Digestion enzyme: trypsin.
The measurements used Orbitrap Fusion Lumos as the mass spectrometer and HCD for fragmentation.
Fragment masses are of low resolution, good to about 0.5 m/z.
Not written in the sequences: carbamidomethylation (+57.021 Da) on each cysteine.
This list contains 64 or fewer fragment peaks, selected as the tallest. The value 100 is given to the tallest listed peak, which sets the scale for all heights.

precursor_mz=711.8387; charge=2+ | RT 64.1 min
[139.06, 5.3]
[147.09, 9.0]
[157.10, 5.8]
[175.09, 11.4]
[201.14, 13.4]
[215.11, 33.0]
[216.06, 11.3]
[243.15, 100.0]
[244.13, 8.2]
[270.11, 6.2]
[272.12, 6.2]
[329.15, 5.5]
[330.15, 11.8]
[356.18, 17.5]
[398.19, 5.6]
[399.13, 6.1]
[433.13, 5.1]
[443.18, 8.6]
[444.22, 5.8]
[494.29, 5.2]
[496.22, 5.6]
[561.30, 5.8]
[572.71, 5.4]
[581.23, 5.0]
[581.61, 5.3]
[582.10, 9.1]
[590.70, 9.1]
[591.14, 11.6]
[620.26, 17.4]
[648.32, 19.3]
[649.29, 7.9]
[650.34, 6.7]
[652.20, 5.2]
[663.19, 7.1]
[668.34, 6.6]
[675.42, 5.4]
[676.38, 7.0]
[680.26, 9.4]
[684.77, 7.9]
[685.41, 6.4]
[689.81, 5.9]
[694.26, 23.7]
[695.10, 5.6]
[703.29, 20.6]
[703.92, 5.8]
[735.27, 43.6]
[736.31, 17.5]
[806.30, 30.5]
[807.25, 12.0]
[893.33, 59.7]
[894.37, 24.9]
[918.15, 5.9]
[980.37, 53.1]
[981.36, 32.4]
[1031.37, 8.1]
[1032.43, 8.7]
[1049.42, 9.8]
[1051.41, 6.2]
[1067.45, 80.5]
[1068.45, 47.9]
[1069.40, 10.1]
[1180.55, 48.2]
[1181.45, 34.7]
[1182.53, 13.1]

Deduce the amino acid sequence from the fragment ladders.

Since the precursor at m/z 711.8387 has charge 2+, its neutral mass is 1421.663 Da.

In the y series, reading runs from the C-terminus and begins at water plus a proton (19.018):
y1 175.09: +156.07 = R
y3 433.13: +258.04 = a mass that would fit E + E
y4 561.30: +128.17 = K/Q
y5 648.32: +87.02 = S
y6 735.27: +86.95 = S
y7 806.30: +71.03 = A
y8 893.33: +87.03 = S
y9 980.37: +87.04 = S
y10 1067.45: +87.08 = S
y11 1180.55: +113.10 = L/I
From the final y ion to the whole peptide (MH+): 242.12 = a gap that fits E + L/I, or K/Q + N (order open)

Start at 1.007 (a proton) and follow the b series from the N-terminus:
b2 243.15: +242.14 = a gap that fits E + L/I, or K/Q + N (order open)
b3 356.18: +113.03 = L/I
b4 443.18: +87.00 = S

Combined: [242.14 Da]LSSSASS(K/Q)[258.04 Da]R. These steps give only the mass of each gap. Read L as L or I.

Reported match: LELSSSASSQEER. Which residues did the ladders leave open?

- LE: calculated 242.127, observed 242.14
- EE: calculated 258.085, observed 258.04
Peptide mass: 1421.663 Da (calculated).

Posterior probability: 99%
Marked peaks: 243.15 -> b2, 1067.45 -> y10, 893.33 -> y8, 980.37 -> y9, 1180.55 -> y11, 1068.45 -> y10+i, 735.27 -> y6, 1181.45 -> y11+i, 215.11 -> a2, 981.36 -> y9+i, 806.30 -> y7, 894.37 -> y8+i, 648.32 -> y5, 736.31 -> y6+i, 356.18 -> b3, 807.25 -> y7+i, 175.09 -> y1, 1049.42 -> y10-18, 590.70 -> y11^2, 443.18 -> b4, 649.29 -> y5+i, 157.10 -> y1-18, 561.30 -> y4, 433.13 -> y3